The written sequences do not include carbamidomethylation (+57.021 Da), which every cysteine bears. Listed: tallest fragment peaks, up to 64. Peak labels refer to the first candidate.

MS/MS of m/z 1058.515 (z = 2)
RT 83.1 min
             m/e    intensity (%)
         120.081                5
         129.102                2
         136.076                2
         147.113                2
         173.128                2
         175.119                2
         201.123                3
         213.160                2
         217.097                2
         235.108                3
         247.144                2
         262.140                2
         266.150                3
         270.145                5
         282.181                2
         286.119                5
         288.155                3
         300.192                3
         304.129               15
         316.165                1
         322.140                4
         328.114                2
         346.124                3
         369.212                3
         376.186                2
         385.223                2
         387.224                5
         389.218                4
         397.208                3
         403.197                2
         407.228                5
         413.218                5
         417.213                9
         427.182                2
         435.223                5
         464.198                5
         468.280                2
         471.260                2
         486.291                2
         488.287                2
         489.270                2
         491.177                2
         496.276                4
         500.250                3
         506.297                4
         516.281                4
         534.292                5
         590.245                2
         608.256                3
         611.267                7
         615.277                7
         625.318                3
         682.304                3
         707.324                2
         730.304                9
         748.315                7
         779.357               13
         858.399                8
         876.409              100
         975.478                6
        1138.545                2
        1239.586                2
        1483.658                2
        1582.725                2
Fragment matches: y1 +K at 147.113, y2 +D at 262.140, y4 +SD at 464.198, y5 +F at 611.267, y6 +A at 682.304, y7 +P at 779.357, y8 +P at 876.409, y9 +V at 975.478, y10 +Y at 1138.545, y11 +T at 1239.586, y13 +DE at 1483.658, y14 +V at 1582.725, b2 +FS at 235.108, b3 +S at 322.140, b4 +L at 435.223, b5 +V at 534.292, y1-H2O at 129.102, y8-H2O at 858.399, b2-H2O at 217.097, b3-H2O at 304.129, b4-H2O at 417.213, b5-H2O at 516.281, a4 at 407.228, a5 at 506.297, int(SL-CO) at 173.128, int(SL) at 201.123, int(LV) at 213.160, int(PPA) at 266.150, int(SSL-H2O) at 270.145, int(SLV-H2O) at 282.181, int(SSL) at 288.155, int(SLV) at 300.192, int(PAF) at 316.165, int(DET-H2O) at 328.114, int(DET) at 346.124, int(SSLV) at 387.224, int(PAFS) at 403.197, int(PPAF) at 413.218, int(PPAFS) at 500.250, int(PPAFSD) at 615.277, F immonium at 120.081, Y immonium at 136.076
Putative peptide: FSSLVVDETYVPPAFSDDK (almost certain)
Mods: none
Formula: C97H142N20O33
Intensity explained: 81%
Bonds covered: 15 of 18
Species: Homo sapiens
Measured neutral mass: 2115.015 Da
Stretches of unproven order: F1-S2, D7-E8, S16-D17

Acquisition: In terms of species, the sample is from Homo sapiens. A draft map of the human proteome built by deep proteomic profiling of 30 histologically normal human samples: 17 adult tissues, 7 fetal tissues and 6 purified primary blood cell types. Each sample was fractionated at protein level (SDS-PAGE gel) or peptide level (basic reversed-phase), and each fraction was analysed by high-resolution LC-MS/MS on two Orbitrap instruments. Sample details: clinical group: histologically normal; time: fetal; material: brain; extract: basic reversed-phase peptide fractionation; method: basic reversed-phase fractionation, LTQ Orbitrap Elite; fraction: 23. Fragmentation technique: HCD.